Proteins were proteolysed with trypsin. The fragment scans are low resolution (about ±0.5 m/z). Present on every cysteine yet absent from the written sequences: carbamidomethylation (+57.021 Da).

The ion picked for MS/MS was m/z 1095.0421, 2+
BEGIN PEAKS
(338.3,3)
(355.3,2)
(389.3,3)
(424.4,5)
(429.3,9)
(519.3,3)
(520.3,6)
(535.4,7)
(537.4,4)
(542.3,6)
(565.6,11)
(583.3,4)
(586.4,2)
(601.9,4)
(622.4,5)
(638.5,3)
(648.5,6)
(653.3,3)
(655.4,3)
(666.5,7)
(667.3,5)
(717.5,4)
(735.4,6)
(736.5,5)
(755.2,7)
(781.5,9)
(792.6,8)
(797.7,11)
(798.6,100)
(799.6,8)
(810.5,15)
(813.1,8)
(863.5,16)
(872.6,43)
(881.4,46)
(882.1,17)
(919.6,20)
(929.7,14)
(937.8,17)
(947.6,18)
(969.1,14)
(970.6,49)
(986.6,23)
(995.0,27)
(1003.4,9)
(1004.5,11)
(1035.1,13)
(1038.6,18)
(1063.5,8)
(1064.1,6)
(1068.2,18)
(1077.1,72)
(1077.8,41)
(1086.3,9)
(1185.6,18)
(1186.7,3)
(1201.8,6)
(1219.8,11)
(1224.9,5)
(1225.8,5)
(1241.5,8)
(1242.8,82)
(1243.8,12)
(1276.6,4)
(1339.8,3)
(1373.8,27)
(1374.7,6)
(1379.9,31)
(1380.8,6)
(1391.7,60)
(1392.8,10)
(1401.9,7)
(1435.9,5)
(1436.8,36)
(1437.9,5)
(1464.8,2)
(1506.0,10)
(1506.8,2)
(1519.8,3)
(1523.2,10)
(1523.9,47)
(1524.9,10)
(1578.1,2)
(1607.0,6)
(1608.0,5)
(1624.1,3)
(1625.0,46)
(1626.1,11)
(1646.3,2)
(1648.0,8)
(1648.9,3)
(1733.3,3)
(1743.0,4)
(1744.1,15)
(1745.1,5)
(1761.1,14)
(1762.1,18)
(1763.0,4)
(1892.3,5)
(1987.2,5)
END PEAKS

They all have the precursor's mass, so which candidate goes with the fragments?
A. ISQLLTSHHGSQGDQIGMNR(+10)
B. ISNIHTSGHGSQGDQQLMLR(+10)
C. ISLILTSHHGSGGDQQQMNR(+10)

Final answer: B, ISNIHTSGHGSQGDQQLMLR(+10).

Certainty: 0.99
What each peak is: 429.3 y3; 798.6 y6; 970.6 y8; 1185.6 y10; 1242.8 y11; 1379.9 y12; 1436.8 y13; 1523.9 y14; 1625.0 y15; 813.1 y15^2; 1762.1 y16; 1038.6 y19^2; 565.6 b5; 666.5 b6; 810.5 b8; 947.6 b9; 1004.5 b10; 1219.8 b12; 1276.6 b13; 1391.7 b14; 1519.8 b15; 1648.0 b16; 781.5 y6-NH3; 1224.9 y11-H2O; 1225.8 y11-NH3; 648.5 b6-H2O; 792.6 b8-H2O; 929.7 b9-H2O; 986.6 b10-H2O; 1201.8 b12-H2O; 1373.8 b14-H2O; 1743.0 b17-H2O; 1987.2 b19-H2O; 638.5 a6; 919.6 a9; 1744.1 b17-NH3 or y16-H2O; 1086.3 p-H2O^2; 799.6 y6 M+1; 1186.7 y10 M+1; 1243.8 y11 M+1; 1380.8 y12 M+1; 1392.8 b14 M+1; 1437.9 y13 M+1; 1524.9 y14 M+1; 1626.1 y15 M+1; 1648.9 b16 M+1; 1763.0 y16 M+1